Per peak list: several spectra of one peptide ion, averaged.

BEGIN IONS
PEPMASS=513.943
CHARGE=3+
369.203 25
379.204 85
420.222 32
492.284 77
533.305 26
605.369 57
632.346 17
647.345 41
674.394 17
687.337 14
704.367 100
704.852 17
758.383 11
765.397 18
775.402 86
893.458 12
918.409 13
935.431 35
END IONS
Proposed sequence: IQHIIC[Carbamidomethyl]AGNLC[Carbamidomethyl]IK (prob. 99%)
Modifications: carbamidomethylation on C6 and carbamidomethylation on C11; Theoretical neutral mass: 1538.8061 Da; Matched intensity: 89%; Backbone bonds with an ion: 8 of 12
Matched peaks:
ion	m/z
y3	420.22
y4	533.31
y5	647.35
y6	704.37
y7	775.40
y8	935.43
b3	379.20
b4	492.28
b5	605.37
b6	765.40
b8	893.46
y6-NH3	687.34
y7-NH3	758.38
y8-NH3	918.41

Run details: Sample: Zea mays. The technique used to fragment the peptides was CID.